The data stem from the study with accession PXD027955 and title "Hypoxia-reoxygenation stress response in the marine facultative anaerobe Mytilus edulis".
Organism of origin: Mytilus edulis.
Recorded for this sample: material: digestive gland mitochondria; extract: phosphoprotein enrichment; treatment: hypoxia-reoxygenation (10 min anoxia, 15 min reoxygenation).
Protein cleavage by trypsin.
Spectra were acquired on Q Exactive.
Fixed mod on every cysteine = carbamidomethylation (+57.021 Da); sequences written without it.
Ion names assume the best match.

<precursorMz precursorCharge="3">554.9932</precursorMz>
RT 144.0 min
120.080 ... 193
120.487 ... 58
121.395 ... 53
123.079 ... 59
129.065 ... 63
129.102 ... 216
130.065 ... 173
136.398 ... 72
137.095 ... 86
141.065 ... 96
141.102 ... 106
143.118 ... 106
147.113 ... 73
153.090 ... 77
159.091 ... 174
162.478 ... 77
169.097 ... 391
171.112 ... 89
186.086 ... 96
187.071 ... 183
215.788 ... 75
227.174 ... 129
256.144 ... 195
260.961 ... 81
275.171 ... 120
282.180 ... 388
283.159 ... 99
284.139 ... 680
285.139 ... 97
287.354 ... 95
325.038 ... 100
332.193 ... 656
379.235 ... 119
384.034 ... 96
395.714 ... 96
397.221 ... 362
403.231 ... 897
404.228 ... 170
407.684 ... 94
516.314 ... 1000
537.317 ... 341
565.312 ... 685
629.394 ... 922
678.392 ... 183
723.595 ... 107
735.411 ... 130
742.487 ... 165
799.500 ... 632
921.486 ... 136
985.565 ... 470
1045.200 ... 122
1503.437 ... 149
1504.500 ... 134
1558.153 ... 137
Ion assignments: 147.113 [y1 +K], 275.171 [y3 +GA], 332.193 [y4 +G], 403.231 [y5 +A], 516.314 [y6 +L], 629.394 [y7 +L], 742.487 [y8 +L], 799.500 [y9 +G], 985.565 [y11 +GE], 169.097 [b2 +PA], 282.180 [b3 +L], 379.235 [b4 +P], 565.312 [b5 +W], 678.392 [b6 +L], 735.411 [b7 +G], 921.486 [b9 +EG], 129.102 [y1-H2O], 141.102 [a2], 537.317 [a5], 129.065 [internal AG], 143.118 [internal LG-CO], 171.112 [internal LG], 186.086 [internal AGG], 187.071 [internal GE], 227.174 [internal LL], 256.144 [internal PW-CO], 284.139 [internal PW], 397.221 [internal LPW], 159.091 [imm(W)]
Candidate sequences:
* PALPWLGEGLLLAGGAK, probability 99%
PTMs: none | Molecular formula: C79H127N19O20 | Backbone bonds with an ion: 14 of 16 | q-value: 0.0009 | Order taken from the database: P1-A2, G15-A16